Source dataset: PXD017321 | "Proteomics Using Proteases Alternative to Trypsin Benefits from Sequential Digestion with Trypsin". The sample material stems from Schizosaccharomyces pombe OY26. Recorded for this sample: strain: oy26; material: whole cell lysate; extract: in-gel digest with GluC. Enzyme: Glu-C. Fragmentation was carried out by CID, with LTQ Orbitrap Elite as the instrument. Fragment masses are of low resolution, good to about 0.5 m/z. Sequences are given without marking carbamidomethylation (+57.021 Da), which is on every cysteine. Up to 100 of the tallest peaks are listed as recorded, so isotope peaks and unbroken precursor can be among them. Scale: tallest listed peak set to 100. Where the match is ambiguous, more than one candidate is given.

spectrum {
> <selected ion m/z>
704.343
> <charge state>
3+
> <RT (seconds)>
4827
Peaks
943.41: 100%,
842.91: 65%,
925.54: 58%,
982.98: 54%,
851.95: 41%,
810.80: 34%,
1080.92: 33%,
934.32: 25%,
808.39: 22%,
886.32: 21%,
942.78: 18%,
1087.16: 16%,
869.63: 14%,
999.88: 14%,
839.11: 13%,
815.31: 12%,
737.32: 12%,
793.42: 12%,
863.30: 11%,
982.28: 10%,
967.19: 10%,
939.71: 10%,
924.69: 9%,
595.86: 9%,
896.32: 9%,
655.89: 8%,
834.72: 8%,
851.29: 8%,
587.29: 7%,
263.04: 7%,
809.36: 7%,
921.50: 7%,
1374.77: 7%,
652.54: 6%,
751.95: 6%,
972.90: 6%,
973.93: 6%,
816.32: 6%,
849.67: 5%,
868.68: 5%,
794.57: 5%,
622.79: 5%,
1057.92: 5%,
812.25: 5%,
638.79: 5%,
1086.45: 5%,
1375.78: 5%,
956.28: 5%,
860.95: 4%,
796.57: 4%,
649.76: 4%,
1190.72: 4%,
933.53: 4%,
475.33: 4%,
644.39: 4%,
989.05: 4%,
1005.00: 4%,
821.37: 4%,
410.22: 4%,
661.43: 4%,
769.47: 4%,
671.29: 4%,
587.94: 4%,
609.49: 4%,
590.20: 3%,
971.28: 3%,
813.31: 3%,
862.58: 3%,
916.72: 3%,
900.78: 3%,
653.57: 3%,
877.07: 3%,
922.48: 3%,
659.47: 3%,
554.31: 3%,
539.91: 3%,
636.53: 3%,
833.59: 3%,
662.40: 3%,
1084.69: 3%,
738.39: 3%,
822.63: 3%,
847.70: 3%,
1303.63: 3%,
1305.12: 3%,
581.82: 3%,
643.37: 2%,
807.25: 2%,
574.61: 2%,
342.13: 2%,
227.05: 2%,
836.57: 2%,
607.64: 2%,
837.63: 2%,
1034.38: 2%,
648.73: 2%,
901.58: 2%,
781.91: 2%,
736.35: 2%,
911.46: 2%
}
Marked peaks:
263.04 → y2 +DE
737.32 → y6
808.39 → y7 +A
921.50 → y8 +L
622.79 → y10++ +CY
736.35 → y12++ +RA
886.32 → y15++ +SPD
943.41 → y16++ +N
999.88 → y17++ +L
227.05 → b2 +IL
796.57 → b7
595.86 → b10++ +ACY
1303.63 → b11 +L
1374.77 → b12 +A
751.95 → b13++ +K
982.98 → b17++
934.32 → y16-H2O++ or y16-NH3++
738.39 → y6 iso1
809.36 → y7 iso1
922.48 → y8 iso1
1375.78 → b12 iso1
Candidate peptides:
- ILNSPDRACYLAKQAFDE (99%)
Molecular formula: C92H143N25O30S
Theoretical neutral mass: 2110.0153 Da
Backbone bonds with an ion: 12 of 17
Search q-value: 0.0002